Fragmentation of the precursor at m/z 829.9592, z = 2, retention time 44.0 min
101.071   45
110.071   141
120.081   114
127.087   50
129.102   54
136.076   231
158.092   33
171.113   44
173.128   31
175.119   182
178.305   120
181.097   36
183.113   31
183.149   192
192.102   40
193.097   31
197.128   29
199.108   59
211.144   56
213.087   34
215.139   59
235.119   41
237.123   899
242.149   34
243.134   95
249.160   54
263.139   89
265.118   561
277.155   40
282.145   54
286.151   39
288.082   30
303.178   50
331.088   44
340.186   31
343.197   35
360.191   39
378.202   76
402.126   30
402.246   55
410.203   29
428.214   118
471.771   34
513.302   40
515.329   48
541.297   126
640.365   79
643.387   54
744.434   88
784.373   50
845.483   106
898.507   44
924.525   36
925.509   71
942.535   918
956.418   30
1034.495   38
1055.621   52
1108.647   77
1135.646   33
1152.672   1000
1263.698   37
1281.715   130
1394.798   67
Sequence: TYLEPIPTTQLVQR
ID confidence: almost certain, 99%
Competing matches: none
PTMs: none
Elemental formula: C75H123N19O23
Theoretical neutral mass: 1657.9039 Da
Matched intensity: 82%
Bond coverage: 12 of 13
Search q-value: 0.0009
Observed mass: 1657.904 Da
Labelled peaks:
ion	m/z
immonium Q	101.07
immonium Y	136.08
y_1-NH3	158.09
int(PT-CO)	171.11
y_1	175.12
int(PT-H2O)	181.10
int(PI-CO)	183.15
int(PT)	199.11
int(PI)	211.14
int(LE-CO)	215.14
a_2	237.12
int(QL)	242.15
int(LE)	243.13
int(YL-CO)	249.16
b_2	265.12
int(YL)	277.16
y_2-NH3	286.15
y_2	303.18
int(LEP)	340.19
int(TQL)	343.20
b_3-H2O	360.19
b_3	378.20
y_3	402.25
int(PTTQ)	428.21
y_8 2+	471.77
y_4	515.33
int(PTTQL)	541.30
int(PTTQLV)	640.37
y_5	643.39
y_6	744.43
y_7	845.48
y_8-H2O	924.53
y_8-NH3	925.51
y_8	942.54
y_9	1055.62
y_10-NH3	1135.65
y_10	1152.67
y_11-H2O	1263.70
y_11	1281.72
y_12	1394.80

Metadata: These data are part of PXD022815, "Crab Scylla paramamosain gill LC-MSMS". The sample analysed here came from Scylla paramamosain. The sample was digested using trypsin. Instrument: Orbitrap Fusion Lumos (fragmentation by HCD).